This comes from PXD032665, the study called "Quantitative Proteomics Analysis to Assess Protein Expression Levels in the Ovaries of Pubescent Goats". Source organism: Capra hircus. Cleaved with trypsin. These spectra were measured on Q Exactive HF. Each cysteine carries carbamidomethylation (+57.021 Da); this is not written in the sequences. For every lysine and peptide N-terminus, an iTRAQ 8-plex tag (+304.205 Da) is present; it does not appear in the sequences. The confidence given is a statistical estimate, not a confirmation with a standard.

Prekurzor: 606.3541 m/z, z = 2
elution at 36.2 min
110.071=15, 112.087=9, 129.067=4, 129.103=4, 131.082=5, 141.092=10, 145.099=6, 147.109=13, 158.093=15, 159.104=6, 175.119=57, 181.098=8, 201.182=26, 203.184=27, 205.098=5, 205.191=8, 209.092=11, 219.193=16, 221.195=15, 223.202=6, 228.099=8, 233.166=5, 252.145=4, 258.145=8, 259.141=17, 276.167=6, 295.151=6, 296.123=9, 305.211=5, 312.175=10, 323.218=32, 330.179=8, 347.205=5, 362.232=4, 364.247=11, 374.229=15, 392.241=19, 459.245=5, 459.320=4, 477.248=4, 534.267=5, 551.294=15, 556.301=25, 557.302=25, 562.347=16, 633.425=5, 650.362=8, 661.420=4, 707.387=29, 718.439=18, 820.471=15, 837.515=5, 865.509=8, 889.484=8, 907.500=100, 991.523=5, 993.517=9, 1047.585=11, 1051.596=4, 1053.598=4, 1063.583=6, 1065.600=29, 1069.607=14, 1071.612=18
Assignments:
y1	175.119
y2	276.167
y3	347.205
y5	551.294
y6	650.362
y7	707.387
y8	820.471
b1	392.241
b3	562.347
b4	661.420
b5	718.439
b6	865.509
y1-NH3	158.093
y2-NH3	259.141
y3-NH3	330.179
y4-NH3	477.248
y5-NH3	534.267
a1	364.247
a4	633.425
a6	837.515
imm R-NH3	112.087
intact tag	305.211
Top hit: SLGVGFATR [very high, 99%]
Elemental formula: C47[13C]7H90N15[15N]O15
Calculated mass: 1210.6977 Da
Error: -3.3 ppm
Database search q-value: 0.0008
Measured neutral mass: 1210.694 Da
Order taken from the database: none